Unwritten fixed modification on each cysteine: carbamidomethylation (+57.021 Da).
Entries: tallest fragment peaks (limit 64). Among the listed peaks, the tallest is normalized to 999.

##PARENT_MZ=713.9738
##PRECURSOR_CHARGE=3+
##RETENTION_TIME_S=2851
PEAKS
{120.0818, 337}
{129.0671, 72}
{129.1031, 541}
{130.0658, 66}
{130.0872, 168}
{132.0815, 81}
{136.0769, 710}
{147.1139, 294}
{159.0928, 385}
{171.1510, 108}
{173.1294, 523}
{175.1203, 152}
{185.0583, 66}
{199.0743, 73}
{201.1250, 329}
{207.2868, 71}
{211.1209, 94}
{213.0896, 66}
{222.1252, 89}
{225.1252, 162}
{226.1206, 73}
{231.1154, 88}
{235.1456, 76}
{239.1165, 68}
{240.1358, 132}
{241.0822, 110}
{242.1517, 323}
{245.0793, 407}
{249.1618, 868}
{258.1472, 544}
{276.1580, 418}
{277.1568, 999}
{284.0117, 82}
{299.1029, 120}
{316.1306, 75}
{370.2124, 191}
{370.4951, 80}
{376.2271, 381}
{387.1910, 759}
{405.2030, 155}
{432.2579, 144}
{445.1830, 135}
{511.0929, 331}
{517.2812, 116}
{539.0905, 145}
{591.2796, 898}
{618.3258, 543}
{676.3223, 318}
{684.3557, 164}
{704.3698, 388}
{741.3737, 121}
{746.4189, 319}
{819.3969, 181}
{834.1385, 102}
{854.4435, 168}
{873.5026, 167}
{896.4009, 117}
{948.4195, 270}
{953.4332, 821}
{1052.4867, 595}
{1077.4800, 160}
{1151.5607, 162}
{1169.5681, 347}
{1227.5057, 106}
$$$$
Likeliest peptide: IQQFDDGGSDEEDIWEEK
ID confidence: 99%
Theoretical neutral mass: 2138.8916 Da; Error: +3.7 ppm; Intensity explained: 37%; Cleavages seen: 11 of 17; From protein: Serine/threonine-protein phosphatase 6 regulatory subunit 3 (PPP6R3, Q5H9R7); Taxon: Homo sapiens; Residues whose order the peaks leave open: I1-Q2, D5-S9
Identified fragments: 591.2796: y4 | 387.1910: y3-H2O | 258.1472: y2-H2O | 129.1031: y1-H2O | 276.1580: y2 | 704.3698: y5 | 159.0928: immonium W | 120.0818: immonium F | 242.1517: b2 | 147.1139: y1 | 948.4195: b9 | 370.2124: b3 | 819.3969: y6 | 130.0872: y1-NH3 | 225.1252: b2-NH3 | 1077.4800: y8 | 405.2030: y3 | 517.2812: b4

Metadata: In terms of species, the sample is from Homo sapiens. The peptides come from proteins digested with trypsin. Fragmentation by HCD.